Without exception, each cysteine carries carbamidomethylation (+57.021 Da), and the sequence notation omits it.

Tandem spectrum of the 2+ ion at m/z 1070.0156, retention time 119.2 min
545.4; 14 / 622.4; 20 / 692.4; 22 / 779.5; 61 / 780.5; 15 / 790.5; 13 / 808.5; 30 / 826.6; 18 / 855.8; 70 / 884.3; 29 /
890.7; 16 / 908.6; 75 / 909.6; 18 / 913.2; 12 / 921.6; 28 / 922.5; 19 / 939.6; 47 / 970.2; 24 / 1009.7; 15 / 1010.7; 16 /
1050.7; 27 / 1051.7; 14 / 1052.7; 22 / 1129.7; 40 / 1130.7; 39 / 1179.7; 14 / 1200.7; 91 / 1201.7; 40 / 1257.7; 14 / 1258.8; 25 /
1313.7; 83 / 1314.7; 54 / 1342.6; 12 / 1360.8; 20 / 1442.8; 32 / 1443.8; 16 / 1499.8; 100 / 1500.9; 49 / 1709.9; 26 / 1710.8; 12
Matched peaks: 545.4 [y6], 692.4 [y7], 779.5 [y8], 908.6 [y9], 1200.7 [y11], 1313.7 [y12], 1442.8 [y13], 1499.8 [y14], 1709.9 [y16], 855.8 [y16(2+)], 884.3 [y17(2+)], 970.2 [y19(2+)], 826.6 [b9], 939.6 [b10], 1360.8 [b13], 1010.7 [y20-H2O(2+)], 622.4 [b7-H2O], 808.5 [b9-H2O], 921.6 [b10-H2O], 1050.7 [b11-H2O], 780.5 [y8+i], 909.6 [y9+i], 922.5 [b10-H2O+i], 1051.7 [b11-H2O+i], 1201.7 [y11+i], 1314.7 [y12+i], 1443.8 [y13+i], 1500.9 [y14+i], 1710.8 [y16+i]
First choice: TVDGGPLGELEYESFNAAAAK (prob. 99%)
PTMs: none
Molecular formula: C94H143N23O34
Theoretical neutral mass: 2138.0168 Da
Matched intensity: 83%
Cleavages seen: 11 of 20
From protein: Peptidase T (pepT, P55179)
Order not shown by the fragments: T1-V2, D3-G4, P6-L7, E11-Y12, N16-K21

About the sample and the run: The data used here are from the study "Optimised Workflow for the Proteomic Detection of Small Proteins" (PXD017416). Sample origin: Bacillus subtilis subsp. subtilis str. 168. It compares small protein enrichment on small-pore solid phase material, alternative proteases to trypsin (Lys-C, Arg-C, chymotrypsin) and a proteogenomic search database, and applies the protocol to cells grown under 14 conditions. Sample conditions: strain: 168 trp+; material: cells; extract: trypsin digest; method: LTQ Orbitrap Elite, CID. For digestion, trypsin was used. These are CID spectra. Low-resolution MS/MS; allow 0.5 m/z on fragment masses.